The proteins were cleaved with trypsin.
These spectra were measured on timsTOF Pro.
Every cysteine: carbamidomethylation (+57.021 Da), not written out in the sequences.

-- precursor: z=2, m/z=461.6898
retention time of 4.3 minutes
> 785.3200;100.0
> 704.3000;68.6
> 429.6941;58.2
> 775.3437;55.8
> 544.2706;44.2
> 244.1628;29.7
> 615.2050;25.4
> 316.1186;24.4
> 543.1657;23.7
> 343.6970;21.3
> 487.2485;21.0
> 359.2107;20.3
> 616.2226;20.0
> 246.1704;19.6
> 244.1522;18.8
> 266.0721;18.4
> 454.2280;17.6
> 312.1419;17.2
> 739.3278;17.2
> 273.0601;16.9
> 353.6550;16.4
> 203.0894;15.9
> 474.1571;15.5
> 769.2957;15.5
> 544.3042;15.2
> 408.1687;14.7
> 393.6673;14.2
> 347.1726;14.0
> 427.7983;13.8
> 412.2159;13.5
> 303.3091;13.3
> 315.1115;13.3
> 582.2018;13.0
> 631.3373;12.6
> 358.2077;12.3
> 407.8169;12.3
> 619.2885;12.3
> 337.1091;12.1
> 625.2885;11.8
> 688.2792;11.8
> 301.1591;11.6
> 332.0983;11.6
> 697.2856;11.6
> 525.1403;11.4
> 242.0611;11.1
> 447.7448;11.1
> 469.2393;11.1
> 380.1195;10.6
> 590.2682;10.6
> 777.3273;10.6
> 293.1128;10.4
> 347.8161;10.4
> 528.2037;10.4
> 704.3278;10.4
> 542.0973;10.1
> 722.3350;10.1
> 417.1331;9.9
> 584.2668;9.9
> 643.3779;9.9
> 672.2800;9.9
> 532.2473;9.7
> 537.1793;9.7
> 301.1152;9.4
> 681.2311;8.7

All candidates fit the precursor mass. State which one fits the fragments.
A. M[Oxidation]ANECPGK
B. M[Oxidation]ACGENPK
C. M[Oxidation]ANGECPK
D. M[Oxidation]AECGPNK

B fits best. Per candidate, the matched b and y ions number 3 for A, 6 for B, 4 for C and 3 for D.

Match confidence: high
Explained peaks: 704.3000 [y6], 429.6941 [precursor-CH4SO++], 775.3437 [y7], 544.2706 [y5], 244.1628 [y2], 487.2485 [y4], 315.1115 [b3-CH4SO], 358.2077 [y3], 469.2393 [y4-H2O], 301.1152 [internal GEN]